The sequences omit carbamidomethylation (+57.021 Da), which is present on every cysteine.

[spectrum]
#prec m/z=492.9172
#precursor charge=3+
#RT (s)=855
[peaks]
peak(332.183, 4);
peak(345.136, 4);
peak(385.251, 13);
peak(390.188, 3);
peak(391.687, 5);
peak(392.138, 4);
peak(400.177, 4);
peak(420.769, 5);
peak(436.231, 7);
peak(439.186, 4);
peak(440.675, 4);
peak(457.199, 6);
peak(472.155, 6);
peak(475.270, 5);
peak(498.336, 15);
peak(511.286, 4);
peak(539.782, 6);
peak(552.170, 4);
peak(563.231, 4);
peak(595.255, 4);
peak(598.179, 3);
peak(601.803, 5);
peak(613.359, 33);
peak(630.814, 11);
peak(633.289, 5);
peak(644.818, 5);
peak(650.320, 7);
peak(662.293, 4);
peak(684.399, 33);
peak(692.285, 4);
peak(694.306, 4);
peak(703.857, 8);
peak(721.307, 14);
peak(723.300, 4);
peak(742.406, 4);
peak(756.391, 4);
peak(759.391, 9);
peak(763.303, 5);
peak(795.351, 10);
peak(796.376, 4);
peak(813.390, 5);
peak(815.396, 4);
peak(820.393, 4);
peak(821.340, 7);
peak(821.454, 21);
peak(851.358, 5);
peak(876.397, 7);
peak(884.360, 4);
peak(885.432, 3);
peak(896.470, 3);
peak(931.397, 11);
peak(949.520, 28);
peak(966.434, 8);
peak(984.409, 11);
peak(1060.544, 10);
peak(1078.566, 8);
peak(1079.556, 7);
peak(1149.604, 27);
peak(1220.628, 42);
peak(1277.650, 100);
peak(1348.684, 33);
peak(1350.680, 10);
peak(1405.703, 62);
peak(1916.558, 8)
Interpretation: AGAGAAEQHADIPLR
Est. probability: 0.99
Other possibilities: none
Elemental formula: C62H101N21O21
Calculated mass: 1475.7481 Da
Share of listed intensity explained: 64%
Bond coverage: 12 of 14
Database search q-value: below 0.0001
Protein: 3-oxoacyl-[acyl-carrier-protein] reductase (PDIGIT_LOCUS13156, A0A9W4UPZ7)
Position in protein: 240-254
Species: Periconia digitata
Measured neutral mass: 1475.730 Da
Fragment matches:
  385.25 y3
  400.18 internal-AAEQ
  475.27 y8++
  498.34 y4
  539.78 y9++
  601.80 y11-H2O++
  613.36 y5
  630.81 y12-NH3++
  684.40 y6
  821.45 y7
  949.52 y8
  1060.54 y9-H2O
  1078.57 y9
  1149.60 y10
  1220.63 y11
  1277.65 y12
  1348.68 y13
  1405.70 y14

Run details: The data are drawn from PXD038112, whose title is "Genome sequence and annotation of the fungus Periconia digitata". The sample was sourced from Periconia digitata. Sample details: strain: Y3 (CNCM I-4278); material: mycelium. Protease for the digest: trypsin. The data come from timsTOF Pro.